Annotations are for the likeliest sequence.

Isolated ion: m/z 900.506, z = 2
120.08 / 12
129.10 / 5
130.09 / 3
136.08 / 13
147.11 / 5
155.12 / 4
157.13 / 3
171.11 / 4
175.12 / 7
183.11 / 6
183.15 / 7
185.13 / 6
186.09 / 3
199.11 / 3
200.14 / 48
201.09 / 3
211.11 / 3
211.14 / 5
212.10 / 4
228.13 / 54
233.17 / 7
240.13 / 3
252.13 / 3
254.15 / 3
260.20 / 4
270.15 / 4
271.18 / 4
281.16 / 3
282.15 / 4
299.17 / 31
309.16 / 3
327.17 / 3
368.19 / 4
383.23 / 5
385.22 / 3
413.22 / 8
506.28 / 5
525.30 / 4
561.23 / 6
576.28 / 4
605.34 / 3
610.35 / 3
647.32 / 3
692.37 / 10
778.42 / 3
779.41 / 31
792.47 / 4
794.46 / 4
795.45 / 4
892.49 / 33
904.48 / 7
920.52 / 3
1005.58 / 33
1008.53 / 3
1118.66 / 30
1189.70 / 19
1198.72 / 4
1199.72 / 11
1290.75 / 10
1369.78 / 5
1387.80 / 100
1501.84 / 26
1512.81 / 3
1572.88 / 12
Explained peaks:
mz,ion
175.12,y1 +R
506.28,y4 +SML
605.34,y5 +V
692.37,y6 +S
779.41,y7 +S
892.49,y8 +L
1005.58,y9 +L
1118.66,y10 +L
1189.70,y11 +A
1290.75,y12 +T
1387.80,y13 +P
1501.84,y14 +N
1572.88,y15 +A
228.13,b2 +NL
299.17,b3 +A
413.22,b4 +N
1512.81,b15
1369.78,y13-H2O
211.11,b2-NH3
281.16,b3-H2O
282.15,b3-NH3
778.42,b8-NH3
200.14,a2
271.18,a3
385.22,a4
157.13,int(LA-CO)
171.11,int(PT-CO)
185.13,int(LA)
186.09,int(AN)
199.11,int(PT)
212.10,int(NP)
252.13,int(PTA-H2O)
270.15,int(PTA)
383.23,int(PTAL)
Peptide: NLANPTALLLSSVSMLR (prob. 99%)
Modified residues: none
Calculated mass: 1798.9975 Da
Intensity explained: 78%
Bond coverage: 14 of 16
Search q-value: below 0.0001
From protein: Isopropylmalate dehydrogenase-like domain-containing protein (A0A3Q7HUE5)
Measured neutral mass: 1798.997 Da
Order taken from the database: N1-L2, S14-M15

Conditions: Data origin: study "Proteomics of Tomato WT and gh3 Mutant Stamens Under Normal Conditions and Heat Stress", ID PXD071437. Taxonomy: Solanum lycopersicum. Experimental condition: strain: Micro-Tom; material: stamens from 10 mm floral buds. Protease used: trypsin. MS/MS acquired on Q Exactive.